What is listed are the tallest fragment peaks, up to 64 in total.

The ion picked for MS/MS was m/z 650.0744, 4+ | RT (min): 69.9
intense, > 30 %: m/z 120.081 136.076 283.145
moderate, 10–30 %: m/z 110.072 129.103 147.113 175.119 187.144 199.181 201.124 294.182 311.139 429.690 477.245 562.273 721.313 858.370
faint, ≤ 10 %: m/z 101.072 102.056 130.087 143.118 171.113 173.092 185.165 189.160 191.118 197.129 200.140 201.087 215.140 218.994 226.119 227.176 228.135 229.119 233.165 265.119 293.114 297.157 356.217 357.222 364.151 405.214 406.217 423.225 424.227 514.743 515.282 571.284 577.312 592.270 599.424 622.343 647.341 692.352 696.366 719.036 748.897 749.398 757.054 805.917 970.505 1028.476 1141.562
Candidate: FYEAFSK(gg)NLK(gg)LGIHEDSTNR (prob. 85%)
Modifications: a diglycine remnant of ubiquitin on K7 and a diglycine remnant of ubiquitin on K10; Elemental formula: C114H173N33O37; Monoisotopic mass: 2596.2670 Da; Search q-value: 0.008; Organism: Homo sapiens; Measured neutral mass: 2596.268 Da
Peak identities:
175.119 y1+
477.245 y4+
592.270 y5+
721.313 y6+
858.370 y7+
429.690 y7++
1028.476 y9+
514.743 y9++
1141.562 y10+
571.284 y10++
692.352 y11++
748.897 y12++
805.917 y13++
970.505 y15++
647.341 y15+++
696.366 y16+++
311.139 b2+
562.273 y10-H2O++
283.145 a2+
143.118 internal LG-CO
171.113 internal LG
173.092 internal EA-CO
200.140 internal NL-CO
201.087 internal EA
228.135 internal NL
265.119 internal YE-CO
293.114 internal YE
364.151 internal YEA
102.056 E immonium
110.072 H immonium
120.081 F immonium
136.076 Y immonium
749.398 y12++ M+1

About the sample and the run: The sample was taken from Homo sapiens. Recorded for this sample: strain: U2OS; material: cells; treatment: MG132 (proteasome inhibitor); dose: 10 µM; time: 4 h; medium: DMEM with 10% fetal bovine serum; extract: diGly (K-ε-GG) antibody enrichment; fraction: pool P1. Digest: trypsin. Acquired on Q Exactive with HCD.